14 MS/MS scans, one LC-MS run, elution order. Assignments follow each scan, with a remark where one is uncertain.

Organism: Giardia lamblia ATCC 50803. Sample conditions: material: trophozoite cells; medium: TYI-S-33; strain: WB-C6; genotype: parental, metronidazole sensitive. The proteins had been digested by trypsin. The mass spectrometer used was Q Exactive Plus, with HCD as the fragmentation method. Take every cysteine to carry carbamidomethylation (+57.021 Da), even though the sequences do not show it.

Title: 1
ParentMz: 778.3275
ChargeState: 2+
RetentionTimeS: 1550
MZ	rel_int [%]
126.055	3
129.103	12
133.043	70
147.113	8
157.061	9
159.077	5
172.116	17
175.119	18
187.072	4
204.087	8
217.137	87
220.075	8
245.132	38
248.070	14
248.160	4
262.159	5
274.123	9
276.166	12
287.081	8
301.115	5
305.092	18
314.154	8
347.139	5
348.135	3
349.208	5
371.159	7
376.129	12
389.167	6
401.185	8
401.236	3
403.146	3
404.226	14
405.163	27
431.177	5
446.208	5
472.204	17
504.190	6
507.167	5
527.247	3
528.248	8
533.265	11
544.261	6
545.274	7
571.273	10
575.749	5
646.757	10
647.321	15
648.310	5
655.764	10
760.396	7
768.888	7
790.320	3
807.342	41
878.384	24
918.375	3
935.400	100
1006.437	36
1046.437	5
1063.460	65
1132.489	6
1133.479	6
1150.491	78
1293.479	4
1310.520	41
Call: MLCSGAGACNEQTR isolated at M+1
Confidence in the match: 99%
Modified residues: only the fixed ones | From protein: High cysteine membrane protein Group 1 (GL50803_0016318, A8BEV3) | Residues: 394-407 | Taxon: Giardia intestinalis | Residues the ladder does not order: M1-L2, C9-N10
Peak labels: [(133.043, "imm(C(cam))"), (175.119, "y_1"), (217.137, "a_2"), (220.075, "int. CS-CO"), (245.132, "b_2"), (248.070, "int. CS"), (274.123, "int. LC"), (276.166, "y_2"), (287.081, "int. CSG-H2O"), (305.092, "int. CSG"), (376.129, "int. CSGA"), (404.226, "y_3"), (405.163, "b_3"), (431.177, "y_7-NH3^2"), (533.265, "y_4"), (575.749, "y_11^2"), (646.757, "y_12-H2O^2"), (655.764, "y_12^2"), (790.320, "y_6-NH3"), (807.342, "y_6"), (878.384, "y_7"), (918.375, "y_8-NH3"), (935.400, "y_8"), (1006.437, "y_9"), (1046.437, "y_10-NH3"), (1063.460, "y_10"), (1132.489, "y_11-H2O"), (1150.491, "y_11"), (1310.520, "y_12")]

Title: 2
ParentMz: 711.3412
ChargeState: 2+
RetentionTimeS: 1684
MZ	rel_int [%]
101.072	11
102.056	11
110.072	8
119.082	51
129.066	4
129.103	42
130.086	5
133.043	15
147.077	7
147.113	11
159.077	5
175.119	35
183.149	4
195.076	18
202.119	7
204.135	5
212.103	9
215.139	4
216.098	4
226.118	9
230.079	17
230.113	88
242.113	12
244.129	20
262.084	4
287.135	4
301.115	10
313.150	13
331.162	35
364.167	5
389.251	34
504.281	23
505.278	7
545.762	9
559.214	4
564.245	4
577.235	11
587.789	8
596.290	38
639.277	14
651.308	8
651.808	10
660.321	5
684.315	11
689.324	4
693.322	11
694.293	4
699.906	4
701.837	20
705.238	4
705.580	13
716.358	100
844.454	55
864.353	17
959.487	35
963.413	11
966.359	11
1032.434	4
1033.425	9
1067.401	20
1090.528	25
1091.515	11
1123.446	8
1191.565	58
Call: TQTMDKPDDLTR isolated at M+1
Confidence in the match: 99%
Modified residues: none | Residues the ladder does not order: P7-D8, L10-T11
Peak labels: [(101.072, "imm(Q)"), (175.119, "y_1"), (202.119, "a_2"), (212.103, "b_2-H2O"), (215.139, "int. LT"), (230.113, "b_2"), (244.129, "int. DK"), (313.150, "b_3-H2O"), (331.162, "b_3"), (389.251, "y_3"), (504.281, "y_4"), (545.762, "y_9^2"), (559.214, "b_5-H2O"), (577.235, "b_5"), (596.290, "y_10^2"), (651.308, "y_11-H2O^2"), (651.808, "y_11-NH3^2"), (660.321, "y_11^2"), (701.837, "prec-H2O^2"), (716.358, "y_6"), (844.454, "y_7"), (959.487, "y_8"), (1032.434, "b_9"), (1090.528, "y_9"), (1191.565, "y_10")]

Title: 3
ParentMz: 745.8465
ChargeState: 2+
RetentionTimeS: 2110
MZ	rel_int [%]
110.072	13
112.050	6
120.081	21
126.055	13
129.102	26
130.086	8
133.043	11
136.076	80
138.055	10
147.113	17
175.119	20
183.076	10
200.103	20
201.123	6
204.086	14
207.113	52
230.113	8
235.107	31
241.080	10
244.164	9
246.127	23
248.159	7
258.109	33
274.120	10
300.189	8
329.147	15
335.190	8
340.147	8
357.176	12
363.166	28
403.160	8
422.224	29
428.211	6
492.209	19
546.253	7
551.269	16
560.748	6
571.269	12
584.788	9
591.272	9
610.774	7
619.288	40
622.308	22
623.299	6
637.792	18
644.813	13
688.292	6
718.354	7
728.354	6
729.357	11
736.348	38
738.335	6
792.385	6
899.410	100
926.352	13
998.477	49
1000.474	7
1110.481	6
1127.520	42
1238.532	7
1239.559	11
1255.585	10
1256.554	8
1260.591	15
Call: YAQEVYNAESSTK isolated at M+1
Confidence in the match: 99%
Modified residues: none | From protein: Chaperone protein DnaJ (GL50803_0015148, A8BUQ4) | Residues: 96-108 | Taxon: Giardia intestinalis | Residues the ladder does not order: Y1-A2
Peak labels: [(129.102, "y_1-H2O"), (130.086, "y_1-NH3"), (136.076, "imm(Y)"), (147.113, "y_1"), (200.103, "int. AQ"), (207.113, "a_2"), (230.113, "int. QE-CO"), (235.107, "b_2"), (248.159, "y_2"), (258.109, "int. QE"), (329.147, "int. AQE"), (335.190, "y_3"), (357.176, "int. QEV"), (363.166, "b_3"), (422.224, "y_4"), (428.211, "int. AQEV"), (492.209, "b_4"), (551.269, "y_5"), (591.272, "b_5"), (619.288, "y_11-H2O^2"), (622.308, "y_6"), (736.348, "y_7"), (899.410, "y_8"), (998.477, "y_9"), (1127.520, "y_10"), (1255.585, "y_11")]

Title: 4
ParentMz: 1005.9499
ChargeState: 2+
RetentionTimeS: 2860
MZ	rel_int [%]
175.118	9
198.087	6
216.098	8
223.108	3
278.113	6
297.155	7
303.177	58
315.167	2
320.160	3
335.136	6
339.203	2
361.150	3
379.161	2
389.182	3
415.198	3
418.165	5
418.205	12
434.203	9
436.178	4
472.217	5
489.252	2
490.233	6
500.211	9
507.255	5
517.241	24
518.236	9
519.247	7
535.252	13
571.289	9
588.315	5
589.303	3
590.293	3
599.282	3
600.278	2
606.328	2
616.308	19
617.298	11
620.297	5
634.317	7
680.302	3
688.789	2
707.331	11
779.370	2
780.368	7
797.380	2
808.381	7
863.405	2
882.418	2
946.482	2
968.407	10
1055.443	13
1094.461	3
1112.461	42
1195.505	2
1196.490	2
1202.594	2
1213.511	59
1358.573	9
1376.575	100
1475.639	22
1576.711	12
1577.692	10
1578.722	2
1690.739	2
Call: VGYNTVYTGSCTSTTN[+0.9840]GAR isolated at M+1
Confidence in the match: 80%
Peak labels: [(175.118, "y_1"), (198.087, "int. NT-H2O"), (216.098, "int. NT"), (278.113, "int. YN"), (297.155, "int. NTV-H2O"), (303.177, "y_3"), (315.167, "int. NTV"), (320.160, "b_3"), (335.136, "int. GYN"), (361.150, "int. YNT-H2O"), (379.161, "int. YNT"), (418.205, "y_4"), (434.203, "b_4"), (507.255, "a_5"), (517.241, "b_5-H2O"), (519.247, "y_5"), (535.252, "b_5"), (606.328, "a_6"), (616.308, "b_6-H2O"), (617.298, "b_6-NH3"), (620.297, "y_6"), (634.317, "b_6"), (688.789, "y_13^2"), (707.331, "y_7"), (779.370, "b_7-H2O"), (780.368, "b_7-H2O isotope"), (797.380, "b_7"), (808.381, "y_8"), (968.407, "y_9"), (1055.443, "y_10"), (1094.461, "y_11-H2O"), (1112.461, "y_11"), (1195.505, "y_12-H2O"), (1196.490, "y_12-NH3"), (1213.511, "y_12"), (1358.573, "y_13-H2O"), (1376.575, "y_13"), (1475.639, "y_14"), (1690.739, "y_16")]

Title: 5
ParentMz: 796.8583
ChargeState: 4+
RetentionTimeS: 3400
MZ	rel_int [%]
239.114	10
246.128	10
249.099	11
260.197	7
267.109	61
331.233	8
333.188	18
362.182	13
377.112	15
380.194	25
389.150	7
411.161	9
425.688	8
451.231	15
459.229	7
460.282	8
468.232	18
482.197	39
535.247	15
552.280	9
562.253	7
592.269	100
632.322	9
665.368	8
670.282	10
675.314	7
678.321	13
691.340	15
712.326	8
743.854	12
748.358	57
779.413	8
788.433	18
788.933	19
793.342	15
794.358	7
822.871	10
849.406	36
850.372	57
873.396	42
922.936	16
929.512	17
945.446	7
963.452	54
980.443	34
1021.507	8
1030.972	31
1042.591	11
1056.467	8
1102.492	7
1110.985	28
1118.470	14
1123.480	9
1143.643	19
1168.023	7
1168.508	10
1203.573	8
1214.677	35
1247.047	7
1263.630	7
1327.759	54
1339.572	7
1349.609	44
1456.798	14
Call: TDGHAPVDGICTDVTSAHPSGCVTGVGSDSAR isolated at M+1
Confidence in the match: 99%
Modified residues: only the fixed ones | From protein: High cysteine membrane protein VSP-like (GL50803_00115066, A8BM49) | Residues: 625-656 | Taxon: Giardia intestinalis | Residues the ladder does not order: T1-H4, P6-V7, S16-H18, P19-C22, S28-D29, S30-R32
Peak labels: [(333.188, "y_3"), (377.112, "int. CTD"), (411.161, "b_4"), (425.688, "b_9^2"), (482.197, "b_5"), (535.247, "y_5"), (562.253, "b_11^2"), (592.269, "y_6"), (670.282, "b_13^2"), (675.314, "y_14^2"), (678.321, "b_7"), (691.340, "y_7"), (748.358, "y_8"), (793.342, "b_8"), (822.871, "y_17^2"), (849.406, "y_9"), (850.372, "b_9"), (873.396, "y_18^2"), (922.936, "y_19^2"), (945.446, "b_10-H2O"), (963.452, "b_10"), (980.443, "y_20^2"), (1030.972, "y_21^2"), (1110.985, "y_22^2"), (1118.470, "b_22^2"), (1123.480, "b_11"), (1168.023, "b_23^2"), (1247.047, "b_25^2"), (1339.572, "b_13"), (1349.609, "y_14")]

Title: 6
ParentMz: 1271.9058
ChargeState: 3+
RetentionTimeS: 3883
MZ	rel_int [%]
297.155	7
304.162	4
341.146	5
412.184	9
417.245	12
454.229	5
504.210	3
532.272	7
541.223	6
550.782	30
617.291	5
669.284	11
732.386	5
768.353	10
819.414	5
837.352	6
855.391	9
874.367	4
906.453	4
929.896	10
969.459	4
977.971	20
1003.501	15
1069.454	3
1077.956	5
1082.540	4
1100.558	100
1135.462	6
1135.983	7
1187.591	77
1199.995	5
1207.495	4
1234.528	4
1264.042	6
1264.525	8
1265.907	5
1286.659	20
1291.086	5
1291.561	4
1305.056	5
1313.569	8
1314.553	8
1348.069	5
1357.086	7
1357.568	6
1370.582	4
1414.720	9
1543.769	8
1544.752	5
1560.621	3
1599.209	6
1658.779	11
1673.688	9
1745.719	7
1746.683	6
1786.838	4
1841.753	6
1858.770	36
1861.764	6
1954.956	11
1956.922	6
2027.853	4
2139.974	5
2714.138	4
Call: LPDQYTEEEQHSTDGQPAQDEQVSPPSSSIDIER isolated at M+1
Confidence in the match: 99%
Modified residues: none | From protein: Kinesin-3 (GL50803_00102101, A8B4Z7) | Residues: 605-638 | Taxon: Giardia intestinalis | Residues the ladder does not order: L1-Q4, T6-H11, S12-D14, G15-Q16, P17-A18, S29-I30, E33-R34
Peak labels: [(297.155, "int. QPA"), (304.162, "y_2"), (341.146, "int. PDQ"), (412.184, "int. PAQD"), (417.245, "y_3"), (454.229, "b_4"), (504.210, "int. PDQY"), (532.272, "y_4"), (541.223, "int. PAQDE"), (550.782, "y_10^2"), (617.291, "b_5"), (669.284, "int. PAQDEQ"), (732.386, "y_6"), (819.414, "y_7"), (837.352, "b_14^2"), (906.453, "y_8"), (929.896, "b_16^2"), (969.459, "y_18-NH3^2"), (977.971, "y_18^2"), (1003.501, "y_9"), (1069.454, "b_19-NH3^2"), (1077.956, "b_19^2"), (1082.540, "y_10-H2O"), (1100.558, "y_10"), (1135.462, "b_20^2"), (1187.591, "y_11"), (1199.995, "b_21^2"), (1264.042, "b_22^2"), (1265.907, "prec-NH3^3"), (1286.659, "y_12"), (1305.056, "b_23-NH3^2"), (1313.569, "b_23^2"), (1348.069, "b_24-H2O^2"), (1357.086, "b_24^2"), (1370.582, "b_11"), (1414.720, "y_13"), (1543.769, "y_14"), (1658.779, "y_15"), (1673.688, "b_14"), (1786.838, "y_16"), (1841.753, "b_16-NH3"), (1858.770, "b_16"), (1954.956, "y_18"), (2139.974, "y_20")]

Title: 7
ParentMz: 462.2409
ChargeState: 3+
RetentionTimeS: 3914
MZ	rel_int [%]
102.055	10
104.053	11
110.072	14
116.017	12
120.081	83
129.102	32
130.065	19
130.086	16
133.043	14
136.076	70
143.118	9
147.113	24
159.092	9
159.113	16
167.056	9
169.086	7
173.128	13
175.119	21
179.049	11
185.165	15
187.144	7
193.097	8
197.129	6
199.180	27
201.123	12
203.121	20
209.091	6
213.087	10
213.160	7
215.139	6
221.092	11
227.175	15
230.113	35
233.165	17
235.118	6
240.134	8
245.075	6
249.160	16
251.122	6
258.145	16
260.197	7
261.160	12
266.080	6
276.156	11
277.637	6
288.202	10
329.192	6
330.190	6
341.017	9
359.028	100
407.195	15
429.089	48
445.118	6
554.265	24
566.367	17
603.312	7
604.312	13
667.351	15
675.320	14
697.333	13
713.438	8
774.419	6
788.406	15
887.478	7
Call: LYGYVLSEHFR isolated at M+1
Confidence in the match: 65%
Peak labels: [(102.055, "imm(E)"), (110.072, "imm(H)"), (120.081, "imm(F)"), (136.076, "imm(Y)"), (175.119, "y_1"), (249.160, "a_2"), (675.320, "y_5"), (788.406, "y_6"), (887.478, "y_7")]

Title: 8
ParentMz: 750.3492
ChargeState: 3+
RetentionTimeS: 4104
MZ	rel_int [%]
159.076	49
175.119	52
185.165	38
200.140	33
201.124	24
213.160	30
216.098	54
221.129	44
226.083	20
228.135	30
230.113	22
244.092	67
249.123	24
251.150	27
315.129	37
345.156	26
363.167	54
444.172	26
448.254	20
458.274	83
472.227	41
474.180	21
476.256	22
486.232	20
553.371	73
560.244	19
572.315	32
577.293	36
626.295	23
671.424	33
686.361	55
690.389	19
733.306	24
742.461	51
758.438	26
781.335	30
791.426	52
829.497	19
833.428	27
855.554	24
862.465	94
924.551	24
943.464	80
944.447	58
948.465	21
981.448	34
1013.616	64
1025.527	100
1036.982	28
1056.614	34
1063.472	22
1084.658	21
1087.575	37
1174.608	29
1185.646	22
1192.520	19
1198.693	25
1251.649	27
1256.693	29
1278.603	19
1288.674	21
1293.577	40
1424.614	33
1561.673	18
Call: SAQSTVIHMTEDDFNNPSVR isolated at M+1
Confidence in the match: 99%
Modified residues: none | From protein: ABC transporter, ATP-binding protein (GL50803_0021411, A8B9R4) | Residues: 1227-1246 | Taxon: Giardia intestinalis | Residues the ladder does not order: S1-A2, S4-I7, P17-V19
Peak labels: [(159.076, "b_2"), (175.119, "y_1"), (221.129, "y_4-NH3^2"), (458.274, "y_4"), (572.315, "y_5"), (686.361, "y_6"), (781.335, "y_13^2"), (833.428, "y_7"), (948.465, "y_8"), (981.448, "y_17^2"), (1036.982, "y_18-NH3^2"), (1063.472, "y_9"), (1192.520, "y_10"), (1293.577, "y_11"), (1424.614, "y_12"), (1561.673, "y_13")]

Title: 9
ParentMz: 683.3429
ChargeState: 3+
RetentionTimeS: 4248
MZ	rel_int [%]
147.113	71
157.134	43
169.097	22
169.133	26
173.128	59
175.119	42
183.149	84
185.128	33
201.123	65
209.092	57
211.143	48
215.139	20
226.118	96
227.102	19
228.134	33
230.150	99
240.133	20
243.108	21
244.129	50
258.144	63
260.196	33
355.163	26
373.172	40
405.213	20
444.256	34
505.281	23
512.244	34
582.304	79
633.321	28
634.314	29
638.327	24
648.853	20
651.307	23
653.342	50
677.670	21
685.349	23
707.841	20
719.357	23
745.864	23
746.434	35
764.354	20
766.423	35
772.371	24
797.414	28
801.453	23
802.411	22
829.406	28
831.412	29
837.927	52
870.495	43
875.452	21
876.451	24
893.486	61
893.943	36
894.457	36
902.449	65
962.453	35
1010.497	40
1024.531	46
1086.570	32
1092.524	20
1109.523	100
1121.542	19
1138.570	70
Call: DKEALNTHNMFLQNMIK isolated at M+1
Confidence in the match: 99%
Modified residues: none | From protein: Ankyrin repeat protein 1 (GL50803_0041212, A0A644EYT1) | Residues: 804-820 | Taxon: Giardia intestinalis | Residues the ladder does not order: D1-K2, N6-T7, N14-M15
Peak labels: [(147.113, "y_1"), (226.118, "b_2-H2O"), (227.102, "b_2-NH3"), (244.129, "b_2"), (260.196, "y_2"), (355.163, "b_3-H2O"), (373.172, "b_3"), (505.281, "y_4"), (512.244, "b_9^2"), (638.327, "y_10^2"), (651.307, "b_11^2"), (707.841, "b_12^2"), (745.864, "y_12^2"), (746.434, "y_6"), (772.371, "b_7"), (802.411, "y_13^2"), (829.406, "y_14-NH3^2"), (837.927, "y_14^2"), (876.451, "y_7-NH3"), (893.486, "y_7"), (893.943, "y_15-NH3^2"), (902.449, "y_15^2"), (1024.531, "y_8"), (1121.542, "y_9-NH3"), (1138.570, "y_9")]

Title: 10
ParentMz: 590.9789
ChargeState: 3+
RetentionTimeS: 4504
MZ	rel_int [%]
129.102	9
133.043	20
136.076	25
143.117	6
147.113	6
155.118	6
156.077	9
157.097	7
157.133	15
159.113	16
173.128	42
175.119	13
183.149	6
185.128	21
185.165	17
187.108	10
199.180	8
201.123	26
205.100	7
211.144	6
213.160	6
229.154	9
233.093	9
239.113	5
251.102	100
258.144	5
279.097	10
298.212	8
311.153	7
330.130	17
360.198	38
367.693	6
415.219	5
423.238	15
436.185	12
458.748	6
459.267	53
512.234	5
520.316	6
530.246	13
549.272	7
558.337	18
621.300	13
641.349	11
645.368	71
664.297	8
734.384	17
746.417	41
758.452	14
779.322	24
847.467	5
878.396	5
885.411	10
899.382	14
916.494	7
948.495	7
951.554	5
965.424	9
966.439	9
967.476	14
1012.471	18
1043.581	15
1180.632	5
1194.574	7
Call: DYPLTHGDIISVVGQR isolated at M+1
Confidence in the match: 99%
Modified residues: none | From protein: FHA domain-containing protein (GL50803_0023017, A8BGL0) | Residues: 100-115 | Taxon: Giardia intestinalis | Residues the ladder does not order: D1-Y2, P3-L4, G7-D8, G14-Q15
Peak labels: [(129.102, "int. VG-CO"), (136.076, "imm(Y)"), (157.097, "int. VG"), (159.113, "int. SV-CO"), (173.128, "int. IS-CO"), (175.119, "y_1"), (183.149, "int. PL-CO"), (187.108, "int. SV"), (201.123, "int. IS"), (211.144, "int. PL"), (239.113, "int. TH"), (251.102, "a_2"), (279.097, "b_2"), (360.198, "y_3"), (459.267, "y_4"), (558.337, "y_5"), (621.300, "int. PLTHGD"), (641.349, "y_12^2"), (645.368, "y_6"), (746.417, "y_14^2"), (758.452, "y_7"), (899.382, "b_8"), (1012.471, "b_9"), (1043.581, "y_10"), (1180.632, "y_11"), (1194.574, "b_11-H2O")]

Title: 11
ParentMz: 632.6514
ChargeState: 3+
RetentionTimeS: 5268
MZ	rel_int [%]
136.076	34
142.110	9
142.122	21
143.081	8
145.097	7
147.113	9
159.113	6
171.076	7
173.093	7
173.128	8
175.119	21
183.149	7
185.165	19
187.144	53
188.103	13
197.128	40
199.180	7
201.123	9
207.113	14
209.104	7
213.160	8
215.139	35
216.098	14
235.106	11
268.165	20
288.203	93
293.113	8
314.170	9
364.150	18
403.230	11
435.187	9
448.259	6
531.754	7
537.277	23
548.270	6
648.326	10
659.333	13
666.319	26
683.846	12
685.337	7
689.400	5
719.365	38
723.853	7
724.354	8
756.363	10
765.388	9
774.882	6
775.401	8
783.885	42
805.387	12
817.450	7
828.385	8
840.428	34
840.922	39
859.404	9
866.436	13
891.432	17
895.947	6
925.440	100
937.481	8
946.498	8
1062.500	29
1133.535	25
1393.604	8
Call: ITAYEALAHPFYDDLR isolated at M+1
Confidence in the match: 99%
Modified residues: none | From protein: Kinase, CMGC GSK (GL50803_0017625, A8BW38) | Residues: 301-316 | Taxon: Giardia intestinalis | Residues the ladder does not order: A6-L7, F11-D13
Peak labels: [(136.076, "imm(Y)"), (145.097, "int. TA-CO"), (173.093, "int. TA"), (175.119, "y_1"), (187.144, "a_2"), (197.128, "b_2-H2O"), (207.113, "int. AY-CO"), (209.104, "int. AH"), (215.139, "b_2"), (235.106, "int. AY"), (268.165, "b_3-H2O"), (288.203, "y_2"), (293.113, "int. YE"), (314.170, "int. EAL"), (364.150, "int. AYE"), (403.230, "y_3"), (435.187, "int. AYEA"), (531.754, "y_8^2"), (659.333, "y_11^2"), (723.853, "y_12^2"), (724.354, "y_12^2 isotope"), (805.387, "y_13^2"), (828.385, "y_6"), (891.432, "y_15^2"), (925.440, "y_7"), (1062.500, "y_8"), (1133.535, "y_9")]

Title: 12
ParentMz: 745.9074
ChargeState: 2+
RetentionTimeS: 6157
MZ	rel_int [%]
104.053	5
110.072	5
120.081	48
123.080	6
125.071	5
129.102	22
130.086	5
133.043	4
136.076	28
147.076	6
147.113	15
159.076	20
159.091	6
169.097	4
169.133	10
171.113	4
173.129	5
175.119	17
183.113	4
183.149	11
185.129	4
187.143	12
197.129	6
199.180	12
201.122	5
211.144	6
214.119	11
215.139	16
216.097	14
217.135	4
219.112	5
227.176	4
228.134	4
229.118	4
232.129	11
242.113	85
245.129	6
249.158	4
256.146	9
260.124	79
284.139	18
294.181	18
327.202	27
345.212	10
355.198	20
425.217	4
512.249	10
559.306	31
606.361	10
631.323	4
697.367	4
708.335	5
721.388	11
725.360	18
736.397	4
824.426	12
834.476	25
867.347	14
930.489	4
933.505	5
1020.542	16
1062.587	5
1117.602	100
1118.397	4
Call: TGTLPWLDNVVFK isolated at M+1
Confidence in the match: 99%
Modified residues: none | Residues the ladder does not order: T1-G2, N9-V11
Peak labels: [(120.081, "imm(F)"), (129.102, "y_1-H2O"), (130.086, "y_1-NH3"), (147.113, "y_1"), (159.076, "b_2"), (159.091, "imm(W)"), (183.149, "int. LP-CO"), (187.143, "int. TL-CO"), (197.129, "int. TL-H2O"), (201.122, "int. LD-CO"), (211.144, "int. LP"), (214.119, "int. NV"), (215.139, "int. TL"), (229.118, "int. LD"), (232.129, "a_3"), (242.113, "b_3-H2O"), (256.146, "int. PW-CO"), (260.124, "b_3"), (284.139, "int. PW"), (294.181, "y_2"), (355.198, "b_4-H2O"), (512.249, "int. PWLD"), (559.306, "y_9^2"), (606.361, "y_5"), (721.388, "y_6"), (725.360, "int. PWLDNV"), (736.397, "prec-H2O^2"), (834.476, "y_7"), (1020.542, "y_8"), (1117.602, "y_9")]

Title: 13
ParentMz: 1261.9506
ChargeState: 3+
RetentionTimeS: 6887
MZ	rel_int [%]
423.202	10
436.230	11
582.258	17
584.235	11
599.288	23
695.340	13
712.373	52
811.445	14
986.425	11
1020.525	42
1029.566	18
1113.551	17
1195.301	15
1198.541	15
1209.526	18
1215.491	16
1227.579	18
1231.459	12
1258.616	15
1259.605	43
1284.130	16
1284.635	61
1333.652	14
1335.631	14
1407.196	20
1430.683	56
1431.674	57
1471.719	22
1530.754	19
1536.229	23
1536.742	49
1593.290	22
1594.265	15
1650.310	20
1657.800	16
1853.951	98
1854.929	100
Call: GAIDQNLEEFVINDADGKPVGAVGDNDAFVLYNFR isolated at M+1
Confidence in the match: 80%
Next best: GAIDQN[+0.9840]LEEFVINDADGKPVGAVGDNDAFVLYNFR, 10%
From protein: phosphoglycerate mutase (2,3-diphosphoglycerate-independent) (GL50803_008822, A8BJ46) | Residues: 253-287 | Taxon: Giardia intestinalis
Peak labels, assuming the first: [(436.230, "y_3"), (582.258, "b_6-NH3"), (599.288, "b_6"), (695.340, "b_7-NH3"), (712.373, "b_7"), (811.445, "y_6"), (1029.566, "y_8"), (1227.579, "y_23^2"), (1258.616, "y_10"), (1284.130, "y_24^2"), (1284.635, "y_24^2 isotope"), (1333.652, "y_25^2"), (1407.196, "y_26^2"), (1430.683, "y_12"), (1431.674, "y_12 isotope"), (1471.719, "y_27^2"), (1536.229, "b_30^2"), (1536.742, "b_30^2 isotope"), (1657.800, "y_15"), (1853.951, "y_17"), (1854.929, "y_34-NH3^2")]

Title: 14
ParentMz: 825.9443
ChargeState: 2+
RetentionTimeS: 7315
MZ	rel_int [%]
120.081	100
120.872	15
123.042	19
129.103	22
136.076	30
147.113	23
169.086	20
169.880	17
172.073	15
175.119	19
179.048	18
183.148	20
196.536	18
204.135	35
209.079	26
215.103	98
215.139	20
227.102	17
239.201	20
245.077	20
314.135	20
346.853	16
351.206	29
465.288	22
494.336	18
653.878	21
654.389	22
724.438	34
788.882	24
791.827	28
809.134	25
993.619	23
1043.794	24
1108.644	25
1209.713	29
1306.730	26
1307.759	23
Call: VDEPTDGLVFILFGK isolated at M+1
Confidence in the match: 99%
Modified residues: none | From protein: Transcription factor, CAP family protein (GL50803_005768, A8B391) | Residues: 153-167 | Taxon: Giardia intestinalis | Residues the ladder does not order: V1-D2, P4-T5, G7-V9, F10-L12
Peak labels: [(120.081, "imm(F)"), (129.103, "y_1-H2O"), (147.113, "y_1"), (204.135, "y_2"), (215.103, "b_2"), (227.102, "int. EP"), (245.077, "int. DE"), (314.135, "int. PTD"), (351.206, "y_3"), (653.878, "y_12^2"), (724.438, "y_6"), (993.619, "y_9"), (1108.644, "y_10"), (1306.730, "y_12")]